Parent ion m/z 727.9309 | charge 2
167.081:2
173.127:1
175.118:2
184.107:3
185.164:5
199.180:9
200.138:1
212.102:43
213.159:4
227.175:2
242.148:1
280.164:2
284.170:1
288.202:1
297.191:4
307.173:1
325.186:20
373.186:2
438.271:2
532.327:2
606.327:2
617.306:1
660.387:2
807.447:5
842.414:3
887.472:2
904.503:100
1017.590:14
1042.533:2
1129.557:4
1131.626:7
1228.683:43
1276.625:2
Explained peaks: 175.118 [y1]; 184.107 [int. PN-CO]; 199.180 [a2]; 212.102 [int. PN]; 227.175 [b2]; 288.202 [y2]; 325.186 [int. IPN]; 373.186 [int. PFQ]; 438.271 [b4]; 532.327 [y4]; 606.327 [y10-NH3²⁺]; 617.306 [int. PFQML]; 660.387 [y5]; 807.447 [y6]; 887.472 [y7-NH3]; 904.503 [y7]; 1017.590 [y8]; 1131.626 [y9]; 1228.683 [y10]
Putative IDs:
  LIPNIPFQMLLR - 99%
Modified residues: none; Formula: C69H115N17O15S; Precursor mass error: -0.5 ppm; Intensity explained: 89%; Bond coverage: 9 of 11; Neutral mass: 1453.847 Da; Peptide ends: one end was not made by the enzyme; Order not fixed by the main ion series: M9-L10

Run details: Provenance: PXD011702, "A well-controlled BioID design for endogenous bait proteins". Organism of origin: Homo sapiens. Recorded for this sample: strain: HCT116; material: cells; treatment: doxorubicin and biotin; dose: doxorubicin 1 µM; biotin 50 µM; time: 24 h; medium: McCoy's 5A with dialyzed FBS; extract: streptavidin enrichment of biotinylated proteins. Proteins were subjected to digestion with trypsin. The measurements were made on Q Exactive. Multiply charged fragments may be listed at their singly charged m/z, since the data were charge-deconvoluted.